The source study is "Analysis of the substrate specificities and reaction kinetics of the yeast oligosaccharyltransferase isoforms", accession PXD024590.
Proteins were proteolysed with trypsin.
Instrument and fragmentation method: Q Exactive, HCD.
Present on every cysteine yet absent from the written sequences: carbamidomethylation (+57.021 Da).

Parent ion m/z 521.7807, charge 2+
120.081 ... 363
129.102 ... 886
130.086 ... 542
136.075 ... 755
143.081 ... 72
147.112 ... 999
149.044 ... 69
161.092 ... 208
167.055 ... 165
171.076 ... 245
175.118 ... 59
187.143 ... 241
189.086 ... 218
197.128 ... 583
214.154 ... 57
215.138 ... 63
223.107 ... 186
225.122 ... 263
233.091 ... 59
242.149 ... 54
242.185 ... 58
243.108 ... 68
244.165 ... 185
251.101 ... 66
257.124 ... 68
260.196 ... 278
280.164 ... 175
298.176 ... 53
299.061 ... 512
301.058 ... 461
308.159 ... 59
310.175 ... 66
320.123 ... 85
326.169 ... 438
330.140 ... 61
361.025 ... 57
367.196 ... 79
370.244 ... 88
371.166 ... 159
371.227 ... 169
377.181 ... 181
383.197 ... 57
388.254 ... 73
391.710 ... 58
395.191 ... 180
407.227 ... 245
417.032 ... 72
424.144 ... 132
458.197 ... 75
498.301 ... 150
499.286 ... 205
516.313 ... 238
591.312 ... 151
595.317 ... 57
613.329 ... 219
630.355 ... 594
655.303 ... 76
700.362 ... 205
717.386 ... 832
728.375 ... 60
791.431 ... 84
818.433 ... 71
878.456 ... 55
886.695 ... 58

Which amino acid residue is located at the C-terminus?
Residue: lysine (K).

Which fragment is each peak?
147.11  y1
260.20  y2
388.25  y3
516.31  y4
630.36  y5
717.39  y6
818.43  y7
225.12  b2
326.17  b3
655.30  b6
129.10  y1-H2O
130.09  y1-NH3
242.19  y2-H2O
370.24  y3-H2O
371.23  y3-NH3
498.30  y4-H2O
499.29  y4-NH3
613.33  y5-NH3
700.36  y6-NH3
308.16  b3-H2O
395.19  b4-H2O
197.13  a2
298.18  a3
161.09  int TS-CO
171.08  int TS-H2O
187.14  int LT-CO
189.09  int TS
214.15  int QI-CO
215.14  int LT
242.15  int QI
243.11  int NQ
257.12  int QQ
330.14  int SNQ
371.17  int NQQ
458.20  int SNQQ

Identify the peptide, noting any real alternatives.
[Gln->pyro-Glu]-QLTSNQQIK
Posterior probability: 99%